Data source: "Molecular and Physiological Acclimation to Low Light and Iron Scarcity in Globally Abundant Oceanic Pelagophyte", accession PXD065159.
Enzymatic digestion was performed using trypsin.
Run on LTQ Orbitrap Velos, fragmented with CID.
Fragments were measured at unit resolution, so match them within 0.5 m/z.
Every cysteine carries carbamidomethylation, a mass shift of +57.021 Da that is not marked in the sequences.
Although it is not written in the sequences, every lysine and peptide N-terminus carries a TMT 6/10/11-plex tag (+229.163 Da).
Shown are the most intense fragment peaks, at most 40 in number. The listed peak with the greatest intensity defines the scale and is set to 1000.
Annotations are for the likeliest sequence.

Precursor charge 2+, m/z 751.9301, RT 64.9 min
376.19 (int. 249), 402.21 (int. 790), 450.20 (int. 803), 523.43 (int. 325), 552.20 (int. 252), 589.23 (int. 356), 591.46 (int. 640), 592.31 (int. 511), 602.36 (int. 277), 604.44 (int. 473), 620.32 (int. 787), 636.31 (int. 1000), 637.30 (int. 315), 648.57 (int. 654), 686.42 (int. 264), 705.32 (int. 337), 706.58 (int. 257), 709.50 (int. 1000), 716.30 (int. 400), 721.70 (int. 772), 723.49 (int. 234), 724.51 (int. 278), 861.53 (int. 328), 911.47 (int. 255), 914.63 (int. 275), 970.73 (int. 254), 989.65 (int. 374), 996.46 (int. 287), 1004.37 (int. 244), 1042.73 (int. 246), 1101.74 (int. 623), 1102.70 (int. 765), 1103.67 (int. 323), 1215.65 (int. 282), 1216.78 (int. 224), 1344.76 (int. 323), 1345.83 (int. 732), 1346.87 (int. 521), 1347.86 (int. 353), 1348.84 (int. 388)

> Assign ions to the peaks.
402.21  b2+
602.36  b4-H2O+
620.32  b4+
861.53  b6+
970.73  y8+
989.65  b7+
1101.74  y9+
1102.70  b8+
1103.67  b8+ isotope
1215.65  b9+
1216.78  y10+

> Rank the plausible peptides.
GDMSIQQLILR
Reliability: almost certain

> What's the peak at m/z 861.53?
mz=861.53; ion=b6+; description=the first 6 residues (GDMSIQ), charge 1+

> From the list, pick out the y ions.
y8, y9 and y10.

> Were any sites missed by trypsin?
There are none.